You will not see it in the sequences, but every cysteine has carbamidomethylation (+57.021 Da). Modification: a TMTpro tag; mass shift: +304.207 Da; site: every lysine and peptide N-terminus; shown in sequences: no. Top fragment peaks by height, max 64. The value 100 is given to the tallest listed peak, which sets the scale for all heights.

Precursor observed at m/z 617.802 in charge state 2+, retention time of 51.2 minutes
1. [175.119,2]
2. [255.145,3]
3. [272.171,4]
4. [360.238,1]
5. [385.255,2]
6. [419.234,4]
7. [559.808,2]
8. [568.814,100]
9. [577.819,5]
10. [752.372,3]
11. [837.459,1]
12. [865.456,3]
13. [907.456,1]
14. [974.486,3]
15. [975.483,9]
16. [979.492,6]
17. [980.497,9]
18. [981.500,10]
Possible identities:
* GCFT(ph)LPR (98%)
Mods: phosphorylation on T4; Calculated mass: 1233.5902 Da; Share of listed intensity explained: 69%; Cleavages seen: 3 of 6; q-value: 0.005; Organism: Homo sapiens
Annotation: 568.81 -> p-H3PO4(2+), 272.17 -> y2, 865.46 -> b5-H3PO4, 752.37 -> b4-H3PO4, 255.15 -> y2-NH3, 175.12 -> y1, 385.26 -> y3

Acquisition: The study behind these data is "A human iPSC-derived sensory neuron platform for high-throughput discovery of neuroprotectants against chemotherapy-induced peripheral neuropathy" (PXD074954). The sample material stems from Homo sapiens. Sample conditions: run type: fraction series; extract: Fe-NTA phosphopeptide enrichment; fraction: 10. Protease used: trypsin. MS instrument: Orbitrap Ascend | fragmentation: HCD.